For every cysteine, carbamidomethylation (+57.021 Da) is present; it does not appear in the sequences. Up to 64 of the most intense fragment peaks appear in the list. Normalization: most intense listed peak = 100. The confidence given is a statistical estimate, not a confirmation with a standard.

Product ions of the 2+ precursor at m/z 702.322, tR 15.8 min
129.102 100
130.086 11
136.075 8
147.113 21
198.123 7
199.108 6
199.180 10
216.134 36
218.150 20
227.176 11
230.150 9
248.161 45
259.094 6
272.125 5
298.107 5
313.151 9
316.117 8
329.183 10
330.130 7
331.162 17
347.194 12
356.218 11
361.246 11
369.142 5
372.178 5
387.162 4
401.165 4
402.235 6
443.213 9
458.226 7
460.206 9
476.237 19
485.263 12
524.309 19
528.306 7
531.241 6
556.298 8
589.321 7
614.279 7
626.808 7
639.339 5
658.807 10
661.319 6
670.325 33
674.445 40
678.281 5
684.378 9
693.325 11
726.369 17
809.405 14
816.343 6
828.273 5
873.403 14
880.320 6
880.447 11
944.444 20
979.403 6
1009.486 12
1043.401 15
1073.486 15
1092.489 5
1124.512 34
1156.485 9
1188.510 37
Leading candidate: SKDEAM[Oxidation]SDYITK
Certainty: 0.99
Modifications: oxidation on M6
Formula: C58H94N14O24S
Calculated mass: 1402.6286 Da
Intensity explained: 71%
Observed mass: 1402.629 Da
Order taken from the database: none
Assigned peaks: y1 (147.113) | y2 (248.161) | y3 (361.246) | y4 (524.309) | y5 (639.339) | y6 (726.369) | y7 (873.403) | y8 (944.444) | y9 (1073.486) | y10 (1188.510) | y11++ (658.807) | b2 (216.134) | b3 (331.162) | b4 (460.206) | b5 (531.241) | b6 (678.281) | b9 (1043.401) | b10 (1156.485) | y1-H2O (129.102) | y1-NH3 (130.086) | y2-H2O (230.150) | y7-CH4SO (809.405) | y8-CH4SO (880.447) | y9-CH4SO (1009.486) | y10-CH4SO (1124.512) | y11-CH4SO++ (626.808) | b2-H2O (198.123) | b2-NH3 (199.108) | b3-H2O (313.151) | b6-CH4SO (614.279) | b8-CH4SO (816.343) | b9-CH4SO (979.403) | b10-CH4SO (1092.489) | p-CH4SO++ (670.325) | p-H2O++ (693.325) | internal-DEA-H2O (298.107) | internal-DEA (316.117) | imm Y (136.075)

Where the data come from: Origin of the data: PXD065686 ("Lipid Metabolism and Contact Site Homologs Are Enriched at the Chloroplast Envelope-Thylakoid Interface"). Organism of origin: Lathyrus oleraceus. The study asks how lipids move from the chloroplast envelope to the thylakoid membrane, testing for direct membrane contacts. Pea chloroplast membranes were split into inner envelope and thylakoid fractions and then separated on continuous sucrose gradients. Serial gradient fractions were profiled by proteomics to find proteins enriched in an intermediate-density membrane population. The protease here was trypsin. Recorded on Orbitrap Eclipse.